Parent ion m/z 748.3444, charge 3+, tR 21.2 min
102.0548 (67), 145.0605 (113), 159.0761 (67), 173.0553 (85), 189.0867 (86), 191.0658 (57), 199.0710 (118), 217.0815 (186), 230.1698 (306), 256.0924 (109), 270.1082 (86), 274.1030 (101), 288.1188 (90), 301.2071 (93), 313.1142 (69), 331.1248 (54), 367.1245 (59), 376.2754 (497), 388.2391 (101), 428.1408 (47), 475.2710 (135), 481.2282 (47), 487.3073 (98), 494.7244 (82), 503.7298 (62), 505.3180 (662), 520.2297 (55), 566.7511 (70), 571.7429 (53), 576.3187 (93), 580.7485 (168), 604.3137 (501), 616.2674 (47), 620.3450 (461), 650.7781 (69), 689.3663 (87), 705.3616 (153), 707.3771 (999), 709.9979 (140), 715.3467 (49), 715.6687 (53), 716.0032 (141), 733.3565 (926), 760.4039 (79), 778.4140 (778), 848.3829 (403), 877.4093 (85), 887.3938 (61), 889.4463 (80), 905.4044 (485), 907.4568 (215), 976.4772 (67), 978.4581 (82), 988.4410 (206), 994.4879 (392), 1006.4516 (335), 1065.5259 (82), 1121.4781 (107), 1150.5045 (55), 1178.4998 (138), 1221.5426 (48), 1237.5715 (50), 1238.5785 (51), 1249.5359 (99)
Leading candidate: (+229.16)-ASSEEDGTN(+0.98)GASEASDEK(+229.16)
Match probability: 0.98
Elemental formula: C83[13C]8H145N21[15N]2O42 | Calculated monoisotopic mass: 2242.0127 Da | Bonds covered: 17 of 17 | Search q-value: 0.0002 | Observed mass: 2242.011 Da | Stretches of unproven order: none
Identified fragments: 376.2754: y(1), 505.3180: y(2), 620.3450: y(3), 707.3771: y(4), 778.4140: y(5), 907.4568: y(6), 994.4879: y(7), 1065.5259: y(8), 1237.5715: y(10), 301.2071: b(1), 388.2391: b(2), 475.2710: b(3), 604.3137: b(4), 733.3565: b(5), 848.3829: b(6), 905.4044: b(7), 1006.4516: b(8), 1121.4781: b(9), 1178.4998: b(10), 1249.5359: b(11), 487.3073: y(2)-H2O, 689.3663: y(4)-H2O, 760.4039: y(5)-H2O, 889.4463: y(6)-H2O, 976.4772: y(7)-H2O, 715.3467: b(5)-H2O, 887.3938: b(7)-H2O, 988.4410: b(8)-H2O, 576.3187: a(4), 705.3616: a(5), 877.4093: a(7), 978.4581: a(8), 1150.5045: a(10), 1221.5426: a(11), 145.0605: internal DG-CO, 159.0761: internal GT, 173.0553: internal DG, 189.0867: internal SE-CO, 199.0710: internal SE-H2O, 217.0815: internal SE, 256.0924: internal DGT-H2O, 270.1082: internal ASE-H2O, 274.1030: internal DGT, 288.1188: internal ASE, 331.1248: internal GTN(+0.98)G, 102.0548: imm(E), 230.1698: cleaved tag, 1238.5785: y(10) iso1

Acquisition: Sample source (organism): Mus musculus. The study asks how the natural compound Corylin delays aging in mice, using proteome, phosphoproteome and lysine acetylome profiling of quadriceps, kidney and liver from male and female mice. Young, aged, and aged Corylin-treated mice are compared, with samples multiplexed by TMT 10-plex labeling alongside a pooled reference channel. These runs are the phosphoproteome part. Recorded for this sample: strain: C57BL/6J; material: quadriceps muscle; extract: TiO2 phosphopeptide enrichment (acetyl-lysine flow-through); sex: female; mixed groups: young, aged, aged + Corylin, pooled reference. The protein sample was treated with trypsin for digestion. The mass spectrometer was Orbitrap Fusion Lumos.